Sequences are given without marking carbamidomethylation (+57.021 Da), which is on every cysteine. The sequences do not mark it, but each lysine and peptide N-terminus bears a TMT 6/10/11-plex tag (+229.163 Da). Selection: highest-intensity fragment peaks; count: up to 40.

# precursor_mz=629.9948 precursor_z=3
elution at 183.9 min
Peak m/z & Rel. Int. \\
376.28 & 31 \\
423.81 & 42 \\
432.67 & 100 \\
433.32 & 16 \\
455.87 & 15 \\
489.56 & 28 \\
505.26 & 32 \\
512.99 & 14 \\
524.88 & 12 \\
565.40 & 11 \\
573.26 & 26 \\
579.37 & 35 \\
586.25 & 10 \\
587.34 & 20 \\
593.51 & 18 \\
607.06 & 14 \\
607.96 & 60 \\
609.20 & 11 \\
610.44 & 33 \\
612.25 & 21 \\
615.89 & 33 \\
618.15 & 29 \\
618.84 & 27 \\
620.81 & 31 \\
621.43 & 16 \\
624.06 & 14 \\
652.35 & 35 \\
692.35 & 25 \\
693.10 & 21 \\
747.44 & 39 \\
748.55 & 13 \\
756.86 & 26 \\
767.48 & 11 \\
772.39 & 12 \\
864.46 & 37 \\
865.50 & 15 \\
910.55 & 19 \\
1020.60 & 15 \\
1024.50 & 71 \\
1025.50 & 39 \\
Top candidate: IMLCYNPDFEK
Match probability: 99%
Mods: only the fixed ones; Error: -2.7 ppm; Bonds covered: 8 of 10; Specificity: one end was not made by the enzyme
Peak assignments: 376.28 -> y1, 505.26 -> y2, 652.35 -> y3, 767.48 -> y4, 864.46 -> y5, 432.67 -> y5^2+, 587.34 -> b3, 747.44 -> b4, 910.55 -> b5, 455.87 -> b5^2+, 1024.50 -> b6, 512.99 -> b6^2+, 618.84 -> b8^2+, 692.35 -> b9^2+, 756.86 -> b10^2+, 624.06 -> prec-18^3+, 748.55 -> b4 13C, 865.50 -> y5 13C, 1025.50 -> b6 13C

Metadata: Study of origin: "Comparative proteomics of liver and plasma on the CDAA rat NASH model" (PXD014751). Biological source: Rattus norvegicus. Conditions of this sample: strain: Han Wistar (RjHan:WI); time: 12 weeks on diet; diet: CDAA and CSAA animals mixed in one TMT plex. The protease used was trypsin. Data were collected with CID fragmentation on Orbitrap Fusion Lumos. Fragment m/z values are accurate only to about 0.5.